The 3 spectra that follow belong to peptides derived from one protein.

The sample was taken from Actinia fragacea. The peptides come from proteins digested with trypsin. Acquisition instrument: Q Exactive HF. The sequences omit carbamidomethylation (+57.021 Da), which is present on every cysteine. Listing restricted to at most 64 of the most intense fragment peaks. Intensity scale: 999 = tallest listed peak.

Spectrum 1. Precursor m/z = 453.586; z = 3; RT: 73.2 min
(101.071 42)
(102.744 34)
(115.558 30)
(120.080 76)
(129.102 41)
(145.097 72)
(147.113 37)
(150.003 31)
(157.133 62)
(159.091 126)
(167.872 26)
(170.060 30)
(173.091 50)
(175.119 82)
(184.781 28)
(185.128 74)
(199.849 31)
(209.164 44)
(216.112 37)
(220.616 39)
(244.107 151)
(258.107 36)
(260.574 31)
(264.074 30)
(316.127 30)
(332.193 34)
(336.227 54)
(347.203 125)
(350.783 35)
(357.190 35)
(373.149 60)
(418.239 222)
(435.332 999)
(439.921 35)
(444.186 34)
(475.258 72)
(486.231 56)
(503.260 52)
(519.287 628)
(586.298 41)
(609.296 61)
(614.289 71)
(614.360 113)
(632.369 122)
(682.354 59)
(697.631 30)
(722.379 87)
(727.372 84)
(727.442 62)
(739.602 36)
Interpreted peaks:
mz,ion
175.119,y1 +R
347.203,y3 +TA
418.239,y4 +A
519.287,y5 +T
632.369,y6 +L
357.190,b3 +IGW
486.231,b4 +E
614.289,b5 +Q
727.372,b6 +L
614.360,y6-18
727.442,y7-18
586.298,a5
373.149,internal-GWE
444.186,internal-WEQ
101.071,Imm-Q
159.091,Imm-W
Call: IGWEQLLTATAR
Est. probability: 0.99

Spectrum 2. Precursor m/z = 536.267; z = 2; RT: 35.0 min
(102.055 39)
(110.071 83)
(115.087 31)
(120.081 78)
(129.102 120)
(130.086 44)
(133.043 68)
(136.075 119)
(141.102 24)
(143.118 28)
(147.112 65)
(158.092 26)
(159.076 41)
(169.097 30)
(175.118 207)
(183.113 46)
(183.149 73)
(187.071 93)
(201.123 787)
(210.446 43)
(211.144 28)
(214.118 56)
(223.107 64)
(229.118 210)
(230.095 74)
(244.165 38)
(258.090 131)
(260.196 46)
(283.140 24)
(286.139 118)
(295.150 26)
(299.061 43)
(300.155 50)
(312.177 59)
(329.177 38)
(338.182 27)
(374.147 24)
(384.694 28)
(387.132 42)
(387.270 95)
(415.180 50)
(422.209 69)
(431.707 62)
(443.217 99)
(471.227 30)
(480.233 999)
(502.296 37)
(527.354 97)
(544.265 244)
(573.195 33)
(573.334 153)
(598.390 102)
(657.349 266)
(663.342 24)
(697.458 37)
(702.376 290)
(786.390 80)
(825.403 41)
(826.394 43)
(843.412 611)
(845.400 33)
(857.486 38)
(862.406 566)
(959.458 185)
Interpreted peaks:
mz,ion
175.118,y1 +R
312.177,y2 +H
443.217,y3 +M
544.265,y4 +T
657.349,y5 +L
329.177,y5(2+)
786.390,y6 +E
843.412,y7 +G
422.209,y7(2+)
229.118,b2 +DL
286.139,b3 +G
415.180,b4 +E
158.092,y1-17
295.150,y2-17
384.694,y6-18(2+)
825.403,y7-18
201.123,a2
159.076,internal-GE-28
187.071,internal-GE
300.155,internal-LGE
102.055,Imm-E
110.071,Imm-H
Call: DLGELTMHR
Est. probability: 0.99
Probably mixed in: VNCVAPGIIK, charge 2, m/z 535.81; its peaks: y1 147.112, b2 214.118, y2 260.196, b3 374.147, y5 527.354, y6 598.390, y7 697.458, y8 857.486

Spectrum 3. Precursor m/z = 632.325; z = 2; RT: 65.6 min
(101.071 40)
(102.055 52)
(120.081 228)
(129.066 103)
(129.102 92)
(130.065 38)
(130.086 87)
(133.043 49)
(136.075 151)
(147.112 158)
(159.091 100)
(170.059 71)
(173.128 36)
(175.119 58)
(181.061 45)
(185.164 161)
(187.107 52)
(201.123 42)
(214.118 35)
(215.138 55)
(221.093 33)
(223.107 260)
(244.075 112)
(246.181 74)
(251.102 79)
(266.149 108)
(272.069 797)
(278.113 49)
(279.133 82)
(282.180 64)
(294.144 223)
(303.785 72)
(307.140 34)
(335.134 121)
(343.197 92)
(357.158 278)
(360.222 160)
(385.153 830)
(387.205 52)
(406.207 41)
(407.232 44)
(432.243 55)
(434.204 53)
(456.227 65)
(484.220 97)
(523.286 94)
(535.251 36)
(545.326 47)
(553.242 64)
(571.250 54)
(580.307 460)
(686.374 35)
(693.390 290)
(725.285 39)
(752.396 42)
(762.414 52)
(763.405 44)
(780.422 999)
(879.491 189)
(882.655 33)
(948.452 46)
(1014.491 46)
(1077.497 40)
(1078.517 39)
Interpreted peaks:
mz,ion
147.112,y1 +K
246.181,y2 +V
360.222,y3 +N
523.286,y4 +Y
580.307,y5 +G
693.390,y6 +L
780.422,y7 +S
879.491,y8 +V
272.069,b2 +[Gln->pyro-Glu]-QC
385.153,b3 +L
484.220,b4 +V
571.250,b5 +S
129.102,y1-18
130.086,y1-17
343.197,y3-17
762.414,y7-18
553.242,b5-18
244.075,a2
357.158,a3
456.227,a4
173.128,internal-SL-28
187.107,internal-VS
201.123,internal-SL
214.118,internal-NV
221.093,internal-GY
278.113,internal-YN
335.134,internal-GYN
434.204,internal-GYNV
101.071,Imm-Q
133.043,Imm-C(cam)
136.075,Imm-Y
Call: [Gln->pyro-Glu]-QCLVSLGYNVK
Est. probability: 0.99

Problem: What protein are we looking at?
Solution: Alpha-actinin-1-like (LOC116297027, A0A6P8HXB0, Actinia tenebrosa).

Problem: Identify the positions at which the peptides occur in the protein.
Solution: DLGELTMHR (480-488), IGWEQLLTATAR (703-714), QCLVSLGYNVK (761-771).

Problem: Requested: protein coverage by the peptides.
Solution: Residue count: 32 covered of 880 total (4%).